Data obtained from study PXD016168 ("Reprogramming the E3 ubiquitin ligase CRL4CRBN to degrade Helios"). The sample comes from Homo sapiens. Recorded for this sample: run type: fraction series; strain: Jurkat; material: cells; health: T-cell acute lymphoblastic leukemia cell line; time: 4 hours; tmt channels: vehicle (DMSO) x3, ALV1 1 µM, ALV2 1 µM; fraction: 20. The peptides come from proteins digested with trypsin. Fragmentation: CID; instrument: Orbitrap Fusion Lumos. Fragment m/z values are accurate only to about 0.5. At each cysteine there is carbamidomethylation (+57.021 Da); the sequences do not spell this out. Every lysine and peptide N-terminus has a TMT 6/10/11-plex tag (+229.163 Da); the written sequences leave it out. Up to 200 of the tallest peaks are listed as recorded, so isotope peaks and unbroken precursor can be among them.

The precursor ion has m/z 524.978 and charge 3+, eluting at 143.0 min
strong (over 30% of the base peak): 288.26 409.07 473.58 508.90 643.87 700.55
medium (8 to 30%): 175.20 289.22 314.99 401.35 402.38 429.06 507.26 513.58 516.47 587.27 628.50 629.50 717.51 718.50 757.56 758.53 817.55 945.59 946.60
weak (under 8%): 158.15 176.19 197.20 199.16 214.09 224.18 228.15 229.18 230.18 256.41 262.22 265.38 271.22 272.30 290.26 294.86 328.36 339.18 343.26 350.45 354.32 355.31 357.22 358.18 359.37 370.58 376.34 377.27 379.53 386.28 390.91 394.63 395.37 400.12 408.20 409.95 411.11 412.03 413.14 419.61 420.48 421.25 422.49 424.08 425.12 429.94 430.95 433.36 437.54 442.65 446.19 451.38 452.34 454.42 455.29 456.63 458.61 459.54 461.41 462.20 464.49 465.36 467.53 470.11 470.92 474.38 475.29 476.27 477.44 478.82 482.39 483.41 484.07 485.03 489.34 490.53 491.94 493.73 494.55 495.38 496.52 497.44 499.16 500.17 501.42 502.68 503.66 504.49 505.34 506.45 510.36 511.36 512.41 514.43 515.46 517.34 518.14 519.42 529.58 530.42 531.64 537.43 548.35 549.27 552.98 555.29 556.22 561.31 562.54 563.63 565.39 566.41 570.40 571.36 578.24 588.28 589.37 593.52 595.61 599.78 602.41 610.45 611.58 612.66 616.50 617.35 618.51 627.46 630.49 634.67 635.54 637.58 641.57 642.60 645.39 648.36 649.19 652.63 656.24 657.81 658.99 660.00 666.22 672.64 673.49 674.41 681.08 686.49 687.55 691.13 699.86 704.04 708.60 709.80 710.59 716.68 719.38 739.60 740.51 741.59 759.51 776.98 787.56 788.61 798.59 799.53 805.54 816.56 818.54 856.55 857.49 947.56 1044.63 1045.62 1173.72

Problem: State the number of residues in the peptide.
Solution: It contains 12 residues.

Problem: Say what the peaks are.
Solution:
175.20	y1+ +R
288.26	y2+ +I
401.35	y3+ +L
265.38	y4++ +Q
628.50	y5+ +V
314.99	y5++
757.56	y6+ +E
379.53	y6++
429.06	y7++ +V
501.42	b3+ +LSA
717.51	b5+ +SE
816.56	b6+ +V
409.07	b6++
945.59	b7+ +E
473.58	b7++
587.27	b9++ +VQ
511.36	y4-H2O+
512.41	y4-NH3+
740.51	y6-NH3+
570.40	b4-H2O+
464.49	b7-H2O++
571.36	b4-H2O+ iso1

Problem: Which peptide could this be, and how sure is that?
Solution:
1. LSASEVEVQLIR	99%

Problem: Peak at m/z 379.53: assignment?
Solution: At m/z 379.53 the ion is y6++, which denotes the last 6 residues (EVQLIR), charge 2+.

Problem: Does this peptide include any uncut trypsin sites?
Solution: None.